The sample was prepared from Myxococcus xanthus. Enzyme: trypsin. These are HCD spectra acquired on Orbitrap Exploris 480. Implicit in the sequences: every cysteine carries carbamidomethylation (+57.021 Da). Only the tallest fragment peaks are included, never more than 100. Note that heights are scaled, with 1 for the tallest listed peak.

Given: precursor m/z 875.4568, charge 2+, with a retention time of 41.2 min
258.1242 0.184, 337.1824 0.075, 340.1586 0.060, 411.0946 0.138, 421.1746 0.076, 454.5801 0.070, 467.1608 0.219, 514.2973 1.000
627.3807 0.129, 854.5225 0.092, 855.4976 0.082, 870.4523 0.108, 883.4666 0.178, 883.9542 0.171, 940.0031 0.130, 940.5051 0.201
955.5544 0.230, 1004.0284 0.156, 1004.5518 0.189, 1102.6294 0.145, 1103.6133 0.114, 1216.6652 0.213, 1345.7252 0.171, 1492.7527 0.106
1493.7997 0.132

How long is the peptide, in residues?
Its length is 14 residues.

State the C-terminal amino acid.
The residue is arginine (R).

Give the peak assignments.
514.2973 y4; 627.3807 y5 +I; 854.5225 y7 +NL; 955.5544 y8 +T; 1102.6294 y9 +F; 1216.6652 y10 +N; 1345.7252 y11 +E; 1492.7527 y12 +F; 258.1242 b2 +AW

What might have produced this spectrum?
AWFENFTNLIPIER
Assignment confidence: 90%
Next best: none

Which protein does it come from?
Long-chain-fatty-acid CoA ligase (MXAN_1528, Q1DC43), residues 1308 to 1321.

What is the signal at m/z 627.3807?
mz=627.3807; ion=y5; description=the last 5 residues (IPIER), charge 1+